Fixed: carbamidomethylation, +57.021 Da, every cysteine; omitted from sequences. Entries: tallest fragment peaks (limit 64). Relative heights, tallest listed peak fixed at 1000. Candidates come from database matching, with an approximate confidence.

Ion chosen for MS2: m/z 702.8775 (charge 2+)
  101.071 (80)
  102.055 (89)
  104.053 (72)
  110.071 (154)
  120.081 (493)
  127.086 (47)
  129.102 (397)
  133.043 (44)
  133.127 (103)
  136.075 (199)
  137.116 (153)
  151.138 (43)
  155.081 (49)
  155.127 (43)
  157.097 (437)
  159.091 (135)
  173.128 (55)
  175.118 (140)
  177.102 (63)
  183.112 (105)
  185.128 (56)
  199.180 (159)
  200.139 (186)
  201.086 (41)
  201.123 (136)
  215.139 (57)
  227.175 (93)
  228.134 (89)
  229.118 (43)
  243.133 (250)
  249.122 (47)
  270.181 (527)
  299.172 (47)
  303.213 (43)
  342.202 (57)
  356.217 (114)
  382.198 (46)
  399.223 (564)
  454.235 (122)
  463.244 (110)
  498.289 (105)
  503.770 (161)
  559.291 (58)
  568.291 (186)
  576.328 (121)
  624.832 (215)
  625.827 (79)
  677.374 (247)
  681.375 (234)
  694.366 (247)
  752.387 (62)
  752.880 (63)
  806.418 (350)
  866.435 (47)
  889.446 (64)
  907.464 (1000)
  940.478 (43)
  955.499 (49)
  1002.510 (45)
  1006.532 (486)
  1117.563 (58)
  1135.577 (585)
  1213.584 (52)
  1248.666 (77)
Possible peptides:
#1 [Carbamyl]-LIEVTETICKR [0.99]
Mods: carbamylation on the N-terminus; Molecular formula: C59H105N17O20S; Calculated monoisotopic mass: 1403.7443 Da; Precursor mass error: -2.7 ppm; Backbone bonds with an ion: 10 of 10; Protein: Protein canopy homolog 3 (CNPY3, Q9BT09); Position in protein: 96-106; Protein's organism: Homo sapiens; Observed mass: 1403.740 Da; Stretches of unproven order: none
Labelled peaks:
immonium E	102.055
a1	129.102
immonium C(cam)	133.043
b1	157.097
int(VT-CO)	173.128
y1	175.118
int(VT-H2O)	183.112
int(VT)	201.123
int(TI)	215.139
int(EV)	229.118
int(IE)	243.133
b2	270.181
y2	303.213
int(IEV)	342.202
b3	399.223
y7(2+)	454.235
y3	463.244
b4	498.289
y8(2+)	503.770
y9-H2O(2+)	559.291
y9(2+)	568.291
y4	576.328
y10(2+)	624.832
y5	677.374
parent-NH3(2+)	694.366
y6	806.418
y7-H2O	889.446
y7	907.464
y8	1006.532
y9-H2O	1117.563
y9	1135.577
y10	1248.666

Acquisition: Sample species: Homo sapiens. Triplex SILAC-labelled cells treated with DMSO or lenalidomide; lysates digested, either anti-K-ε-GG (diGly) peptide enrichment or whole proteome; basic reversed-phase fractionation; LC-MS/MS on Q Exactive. The digestion used trypsin. Fragmentation by HCD.